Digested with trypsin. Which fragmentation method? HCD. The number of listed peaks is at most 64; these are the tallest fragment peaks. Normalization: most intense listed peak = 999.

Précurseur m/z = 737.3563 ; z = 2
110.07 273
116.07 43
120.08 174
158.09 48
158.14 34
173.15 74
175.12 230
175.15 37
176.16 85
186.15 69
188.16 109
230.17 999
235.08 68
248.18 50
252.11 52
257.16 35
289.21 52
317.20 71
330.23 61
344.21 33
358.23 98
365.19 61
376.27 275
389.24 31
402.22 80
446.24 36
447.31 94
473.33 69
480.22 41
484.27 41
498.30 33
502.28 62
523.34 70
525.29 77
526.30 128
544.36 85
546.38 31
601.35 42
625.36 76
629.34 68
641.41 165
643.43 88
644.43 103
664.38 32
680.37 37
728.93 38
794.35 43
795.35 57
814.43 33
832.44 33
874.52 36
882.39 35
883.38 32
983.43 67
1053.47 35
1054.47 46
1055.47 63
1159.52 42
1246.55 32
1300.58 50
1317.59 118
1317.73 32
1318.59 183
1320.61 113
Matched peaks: 175.12 = y1+ +R, 680.37 = y6+, 317.20 = b1+ +(tmt)-S, 794.35 = b5+, 1053.47 = b8+ +STA, 158.09 = y1-NH3+, 257.16 = y2-NH3+, 289.21 = a1+, 120.08 = immonium F, 230.17 = whole tag
Assignment: (tmt)-SC(cam)TSESTAFVR, 90%
Modified residues: a TMT 6/10/11-plex tag on the N-terminus and carbamidomethylation on C2 | Chemical formula: C58[13C]4H101N16[15N]O22S | Monoisotopic mass: 1472.7132 Da | Precursor mass error: -10.3 ppm | Bond coverage: 4 of 10 | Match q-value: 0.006 | Measured neutral mass: 1472.698 Da | Stretches of unproven order: C2-E5, S6-A8, F9-V10